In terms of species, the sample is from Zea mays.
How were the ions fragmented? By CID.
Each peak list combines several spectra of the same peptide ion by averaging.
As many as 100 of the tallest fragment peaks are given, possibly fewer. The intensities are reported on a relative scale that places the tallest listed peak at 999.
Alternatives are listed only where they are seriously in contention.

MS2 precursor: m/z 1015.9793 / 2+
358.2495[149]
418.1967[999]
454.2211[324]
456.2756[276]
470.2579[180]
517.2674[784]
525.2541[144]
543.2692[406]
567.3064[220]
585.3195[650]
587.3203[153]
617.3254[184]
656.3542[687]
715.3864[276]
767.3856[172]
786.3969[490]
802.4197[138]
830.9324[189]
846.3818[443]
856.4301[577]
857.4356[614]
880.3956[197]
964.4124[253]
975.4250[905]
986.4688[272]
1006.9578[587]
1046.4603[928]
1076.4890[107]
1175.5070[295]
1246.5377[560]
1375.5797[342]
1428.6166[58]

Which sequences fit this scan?
ISALAEAEAEAEDDVVADGR, near certain

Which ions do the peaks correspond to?
y4 = 418.1967; b5 = 456.2756; y5 = 517.2674; b6-H2O = 567.3064; b6 = 585.3195; b7 = 656.3542; b8-H2O = 767.3856; y8 = 846.3818; b9 = 856.4301; b9 iso1 = 857.4356; y17 2+ = 880.3956; y9 = 975.4250; p-H2O 2+ = 1006.9578; y10 = 1046.4603; y11 = 1175.5070; y12 = 1246.5377; y13 = 1375.5797; y14-H2O = 1428.6166

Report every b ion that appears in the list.
b5, b6, b7 and b9.

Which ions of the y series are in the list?
y4, y5, y8, y9, y10, y11, y12, y13 and y17.

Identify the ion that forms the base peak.
The peak at m/z 418.1967 is y4: the last 4 residues (ADGR), charge 1+.

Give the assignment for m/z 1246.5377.
Ion y12 is the peak at m/z 1246.5377: the last 12 residues (AEAEDDVVADGR), charge 1+.